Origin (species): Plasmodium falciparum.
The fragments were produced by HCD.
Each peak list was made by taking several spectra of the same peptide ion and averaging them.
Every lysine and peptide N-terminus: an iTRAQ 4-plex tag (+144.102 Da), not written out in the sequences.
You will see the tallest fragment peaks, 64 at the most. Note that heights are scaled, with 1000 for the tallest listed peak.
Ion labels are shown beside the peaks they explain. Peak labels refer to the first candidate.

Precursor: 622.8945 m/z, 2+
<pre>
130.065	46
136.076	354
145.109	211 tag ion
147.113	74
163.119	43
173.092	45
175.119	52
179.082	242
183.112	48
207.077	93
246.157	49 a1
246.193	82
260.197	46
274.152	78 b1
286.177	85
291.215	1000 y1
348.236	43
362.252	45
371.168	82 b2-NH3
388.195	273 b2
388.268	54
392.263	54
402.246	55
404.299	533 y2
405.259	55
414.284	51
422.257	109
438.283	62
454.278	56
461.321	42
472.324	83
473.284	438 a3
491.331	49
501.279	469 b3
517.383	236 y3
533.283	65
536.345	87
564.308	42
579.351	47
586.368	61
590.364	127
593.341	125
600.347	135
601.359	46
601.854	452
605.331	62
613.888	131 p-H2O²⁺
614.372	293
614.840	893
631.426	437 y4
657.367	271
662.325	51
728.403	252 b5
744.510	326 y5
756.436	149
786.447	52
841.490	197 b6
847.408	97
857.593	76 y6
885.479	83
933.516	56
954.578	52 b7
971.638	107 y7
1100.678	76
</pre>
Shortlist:
#1 ENILNLIK, probability 99%
Molecular formula: C51[13C]6H101N13[15N]2O15
Calculated monoisotopic mass: 1243.7744 Da
Matched intensity: 49%
Backbone bonds with an ion: 7 of 7